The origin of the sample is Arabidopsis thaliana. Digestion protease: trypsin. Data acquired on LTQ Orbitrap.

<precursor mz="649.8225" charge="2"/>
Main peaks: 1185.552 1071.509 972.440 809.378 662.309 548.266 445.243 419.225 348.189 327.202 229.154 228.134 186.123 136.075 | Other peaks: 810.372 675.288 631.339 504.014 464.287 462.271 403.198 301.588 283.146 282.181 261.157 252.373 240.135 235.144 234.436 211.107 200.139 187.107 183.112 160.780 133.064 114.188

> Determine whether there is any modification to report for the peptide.
No, none.

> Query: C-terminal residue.
The residue is lysine (K).

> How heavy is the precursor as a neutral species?
By the relation M = (m/z − 1.00728) × 2, M is 1297.630 Da.

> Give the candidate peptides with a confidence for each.
INVYFNEASGGK
ID confidence: near certain, 99%

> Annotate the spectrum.
136.075 = Y immonium; 186.123 = y2-H2O; 187.107 = y2-NH3; 200.139 = a2; 211.107 = b2-NH3; 228.134 = b2; 261.157 = y3; 327.202 = b3; 348.189 = y4; 419.225 = y5; 548.266 = y6; 662.309 = y7; 809.378 = y8; 972.440 = y9; 1071.509 = y10; 1185.552 = y11

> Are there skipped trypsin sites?
No site was missed.

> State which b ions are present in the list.
b2 and b3.

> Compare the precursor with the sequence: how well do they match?
With a calculated m/z of 649.8224, the error comes to +0.1 ppm.